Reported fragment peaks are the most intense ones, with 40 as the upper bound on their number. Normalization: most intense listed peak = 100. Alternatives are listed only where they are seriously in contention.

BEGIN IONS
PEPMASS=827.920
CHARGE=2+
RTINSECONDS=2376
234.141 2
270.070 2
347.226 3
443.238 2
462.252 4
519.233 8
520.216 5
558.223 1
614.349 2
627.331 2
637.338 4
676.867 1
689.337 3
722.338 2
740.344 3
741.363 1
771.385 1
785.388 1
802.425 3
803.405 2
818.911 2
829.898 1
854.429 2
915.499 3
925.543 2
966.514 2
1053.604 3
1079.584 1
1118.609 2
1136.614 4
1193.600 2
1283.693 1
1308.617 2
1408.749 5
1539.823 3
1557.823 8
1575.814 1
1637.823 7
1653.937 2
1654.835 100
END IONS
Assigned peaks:
234.141	y2
347.226	y3
462.252	y4
740.344	y6
966.514	y8
1079.584	y9
1136.614	y10
637.338	y11++
1557.823	y14
519.233	b5
689.337	b7
802.425	b8
915.499	b9
1193.600	b11
1308.617	b12
722.338	y6-H2O
1118.609	y10-H2O
1539.823	y14-H2O
785.388	b8-NH3
818.911	prec-H2O++
1654.835	prec
Rank 1: D[-18.0106]NGLHGLIIYDDLSK
Conf.: 90%
Modified residues: dehydration on D1 | Molecular formula: C74H115N19O24 | Share of listed intensity explained: 79% | Bonds covered: 10 of 14 | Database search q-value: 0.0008 | Species: Caulobacter vibrioides | Stretches of unproven order: N2-L4, Y10-D11, S14-K15

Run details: Sample organism: Caulobacter vibrioides NA1000. The sample: strain: NA1000; material: whole cells. Digestion: trypsin. The mass spectrometer was timsTOF Pro.